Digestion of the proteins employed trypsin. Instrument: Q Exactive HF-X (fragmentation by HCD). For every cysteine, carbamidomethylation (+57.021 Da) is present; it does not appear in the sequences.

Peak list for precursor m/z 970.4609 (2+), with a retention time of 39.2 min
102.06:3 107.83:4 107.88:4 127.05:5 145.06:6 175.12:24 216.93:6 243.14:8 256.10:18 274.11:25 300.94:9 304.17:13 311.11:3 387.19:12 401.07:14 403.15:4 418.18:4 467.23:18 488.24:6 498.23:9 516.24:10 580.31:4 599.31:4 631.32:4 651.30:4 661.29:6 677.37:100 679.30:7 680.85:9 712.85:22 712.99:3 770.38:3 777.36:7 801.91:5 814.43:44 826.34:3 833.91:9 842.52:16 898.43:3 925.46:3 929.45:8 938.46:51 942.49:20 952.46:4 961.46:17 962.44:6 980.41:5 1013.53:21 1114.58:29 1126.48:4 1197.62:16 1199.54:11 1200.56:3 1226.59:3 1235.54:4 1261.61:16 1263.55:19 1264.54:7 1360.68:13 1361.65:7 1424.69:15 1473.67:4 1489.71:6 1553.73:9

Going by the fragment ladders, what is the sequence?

The uncharged mass of the precursor at m/z 970.4609 (2+) is 1938.907 Da.

With water plus a proton (19.018) as the starting point, the y ladder from the C-terminus reads:
y1 175.12: +156.10 = R
y2 304.17: +129.05 = E
y3 467.23: +163.06 = Y
y4 580.31: +113.08 = L/I
y5 677.37: +97.06 = P
y6 814.43: +137.06 = H
y7 942.49: +128.06 = Q
y8 1013.53: +71.04 = A
y9 1114.58: +101.05 = T
y10 1261.61: +147.03 = M(+15.99)
y11 1424.69: +163.08 = Y
y12 1553.73: +129.04 = E
Delta mass, final y ion to intact peptide (MH+): 386.18 = a gap (residues unknown)

The b ladder begins at 1.007 (a proton) and is read from the N-terminus:
b2 145.06: +144.05 = a gap that may be G + S (this step gives no order)
b3 274.11: +129.05 = E
b4 387.19: +113.08 = L/I
b5 516.24: +129.05 = E
b6 679.30: +163.06 = Y
b7 826.34: +147.04 = M(+15.99)
b ion 1126.48: +300.14 = a gap that may be H + Y, or N + W (this step gives no order)
b ion 1263.55: +137.07 = H
b ion 1473.67: +210.12 = a gap that may be L/I + P (this step gives no order)
Going from the last b ion to the whole peptide (MH+ minus water): 448.23 = a gap (residues unknown)

The steps fix [144.05 Da]ELEYM(+15.99)TAQHPLYER, where a mass stands for residues that they leave open. I and L are not distinguished.

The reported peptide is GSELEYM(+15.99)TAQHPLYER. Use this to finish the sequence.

- GS: calculated 144.053, observed 144.05
The whole peptide comes to 1938.878 Da, against 1938.907 measured.

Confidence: 99%
Ion assignments:
175.12 → y1
304.17 → y2
467.23 → y3
580.31 → y4
677.37 → y5
814.43 → y6
942.49 → y7
1013.53 → y8
1114.58 → y9
1261.61 → y10
631.32 → y10^2
1424.69 → y11
712.85 → y11^2
1553.73 → y12
777.36 → y12^2
833.91 → y13^2
898.43 → y14^2
145.06 → b2
274.11 → b3
387.19 → b4
516.24 → b5
679.30 → b6
826.34 → b7
1126.48 → b10
1263.55 → b11
1473.67 → b13
925.46 → y7-NH3
1197.62 → y10-CH4SO
599.31 → y10-CH4SO^2
1360.68 → y11-CH4SO
680.85 → y11-CH4SO^2
801.91 → y13-CH4SO^2
127.05 → b2-H2O
256.10 → b3-H2O
498.23 → b5-H2O
661.29 → b6-H2O
980.41 → b9-H2O
938.46 → prec-CH4SO^2
961.46 → prec-H2O^2
243.14 → internal EL
311.11 → internal YM(+15.99)
102.06 → imm(E)